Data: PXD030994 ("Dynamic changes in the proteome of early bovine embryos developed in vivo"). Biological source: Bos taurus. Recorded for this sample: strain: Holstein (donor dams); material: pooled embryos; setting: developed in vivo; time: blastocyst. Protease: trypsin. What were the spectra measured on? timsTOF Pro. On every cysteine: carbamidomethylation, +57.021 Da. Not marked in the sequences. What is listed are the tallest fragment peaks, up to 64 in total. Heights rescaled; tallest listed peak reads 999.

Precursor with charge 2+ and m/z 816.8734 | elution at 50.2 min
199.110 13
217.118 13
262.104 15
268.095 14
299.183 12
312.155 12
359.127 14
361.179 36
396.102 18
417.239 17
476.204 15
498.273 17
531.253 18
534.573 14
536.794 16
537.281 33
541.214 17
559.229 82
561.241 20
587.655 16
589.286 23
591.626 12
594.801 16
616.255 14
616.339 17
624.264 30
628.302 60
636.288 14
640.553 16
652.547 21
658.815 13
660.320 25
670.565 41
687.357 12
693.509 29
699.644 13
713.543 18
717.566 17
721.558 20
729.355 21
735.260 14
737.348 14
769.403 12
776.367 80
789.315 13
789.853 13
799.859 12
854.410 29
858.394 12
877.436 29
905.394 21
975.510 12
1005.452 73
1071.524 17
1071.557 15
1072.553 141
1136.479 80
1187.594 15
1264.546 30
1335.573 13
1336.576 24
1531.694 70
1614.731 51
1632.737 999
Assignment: TPVAQMTEDAIDGER (confident, 99%)
Modified residues: none
Elemental formula: C66H109N19O27S
Theoretical neutral mass: 1631.7461 Da
Share of listed intensity explained: 57%
Bonds covered: 12 of 14
Source protein: Complement C3 (C3, Q2UVX4)
Species: Bos taurus
Precursor neutral mass: 1631.732 Da
Termini: one end was not made by the enzyme
Residues whose order the peaks leave open: G13-R15
Peak identities:
199.11: b2
361.18: y3
476.20: y4
589.29: y5
624.26: y11-NH3²⁺
628.30: b6
660.32: y6
729.36: b7
858.39: b8
1005.45: y9
1136.48: y10
1264.55: y11
1335.57: y12
1531.69: y14
1632.74: parent